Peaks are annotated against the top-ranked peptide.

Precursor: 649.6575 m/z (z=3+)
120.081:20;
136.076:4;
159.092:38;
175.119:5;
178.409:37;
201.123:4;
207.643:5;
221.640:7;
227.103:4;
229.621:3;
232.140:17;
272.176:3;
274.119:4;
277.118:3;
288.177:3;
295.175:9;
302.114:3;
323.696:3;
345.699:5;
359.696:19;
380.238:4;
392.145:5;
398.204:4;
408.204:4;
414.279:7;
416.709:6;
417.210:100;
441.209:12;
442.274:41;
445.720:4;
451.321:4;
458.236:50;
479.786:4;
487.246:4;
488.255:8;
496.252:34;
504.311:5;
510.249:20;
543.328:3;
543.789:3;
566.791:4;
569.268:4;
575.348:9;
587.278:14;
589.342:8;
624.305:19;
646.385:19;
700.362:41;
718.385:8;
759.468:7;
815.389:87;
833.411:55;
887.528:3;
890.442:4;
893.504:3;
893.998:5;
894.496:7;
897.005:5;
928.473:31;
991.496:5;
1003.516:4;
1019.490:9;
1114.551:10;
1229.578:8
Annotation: [(175.12, "y1"), (232.14, "y2"), (458.24, "y4"), (229.62, "y4(2+)"), (587.28, "y5"), (700.36, "y6"), (815.39, "y7"), (928.47, "y8"), (1114.55, "y9"), (1229.58, "y10"), (442.27, "b1"), (221.64, "b1(2+)"), (589.34, "b2"), (295.18, "b2(2+)"), (718.39, "b3"), (359.70, "b3(2+)"), (833.41, "b4"), (417.21, "b4(2+)"), (1019.49, "b5"), (510.25, "b5(2+)"), (566.79, "b6(2+)"), (624.31, "b7(2+)"), (441.21, "y4-NH3"), (569.27, "y5-H2O"), (414.28, "a1"), (991.50, "a5"), (227.10, "EP internal"), (274.12, "DW-CO internal"), (277.12, "FE internal"), (302.11, "DW internal"), (392.15, "FED internal"), (120.08, "Imm-F"), (159.09, "Imm-W")]
Assignment: [TMTpro]-HFEDWIDLEPEGR [0.99]
Formula: C82[13C]7H128N20[15N]2O27
Precursor error: +0.6 ppm
Share of listed intensity explained: 76%
Backbone bonds with an ion: 11 of 12
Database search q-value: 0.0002
Protein: Protein kinase C epsilon type (PRKCE, Q02156)
Position in protein: 112-124

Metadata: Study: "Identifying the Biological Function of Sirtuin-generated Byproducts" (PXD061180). The sample is from Homo sapiens. Sample conditions: strain: HCT116; material: cell lysate; extract: soluble fraction after 48-58 °C heat gradient; multiplexed treatments: water control, O-acetyl-ADP-ribose, ADP-ribose, nicotinamide, NAD, AMP (1 mM each). Protease used: trypsin. Instrument: Orbitrap Fusion Lumos (fragmentation by HCD).